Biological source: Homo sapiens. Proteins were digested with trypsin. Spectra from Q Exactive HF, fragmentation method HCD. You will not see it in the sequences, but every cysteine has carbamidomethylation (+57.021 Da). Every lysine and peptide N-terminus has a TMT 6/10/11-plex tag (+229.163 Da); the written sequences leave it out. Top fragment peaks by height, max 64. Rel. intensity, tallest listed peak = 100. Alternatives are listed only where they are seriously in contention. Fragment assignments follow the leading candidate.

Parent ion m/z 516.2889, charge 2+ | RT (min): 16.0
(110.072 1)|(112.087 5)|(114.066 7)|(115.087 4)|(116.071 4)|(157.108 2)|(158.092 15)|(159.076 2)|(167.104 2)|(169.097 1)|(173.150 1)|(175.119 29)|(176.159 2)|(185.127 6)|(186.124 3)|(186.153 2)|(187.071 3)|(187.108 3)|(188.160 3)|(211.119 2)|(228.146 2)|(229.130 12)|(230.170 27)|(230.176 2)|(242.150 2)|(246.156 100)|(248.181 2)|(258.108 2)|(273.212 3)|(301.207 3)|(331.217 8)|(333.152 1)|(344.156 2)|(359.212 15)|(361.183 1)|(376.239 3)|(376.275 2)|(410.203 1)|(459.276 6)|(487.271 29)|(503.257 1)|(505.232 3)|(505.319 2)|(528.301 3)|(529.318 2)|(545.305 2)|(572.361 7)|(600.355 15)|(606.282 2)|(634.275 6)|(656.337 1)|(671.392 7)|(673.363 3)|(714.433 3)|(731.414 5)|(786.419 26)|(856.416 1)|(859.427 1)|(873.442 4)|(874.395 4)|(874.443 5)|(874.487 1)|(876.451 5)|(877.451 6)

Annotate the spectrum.
175.12 = y1 | 246.16 = y2 | 361.18 = y3 | 545.31 = y5 | 673.36 = y6 | 359.21 = b1 | 487.27 = b2 | 600.36 = b3 | 671.39 = b4 | 786.42 = b5 | 157.11 = y1-18 | 158.09 = y1-17 | 228.15 = y2-18 | 229.13 = y2-17 | 344.16 = y3-17 | 656.34 = y6-17 | 331.22 = a1 | 459.28 = a2 | 572.36 = a3 | 159.08 = AD-28 internal | 185.13 = LA internal | 187.07 = AD internal | 242.15 = QL internal | 258.11 = ADA internal | 112.09 = imm. R-17 | 230.17 = tag ion

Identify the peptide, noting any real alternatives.
EQLADAR
How sure: 99%

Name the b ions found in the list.
b1, b2, b3, b4 and b5.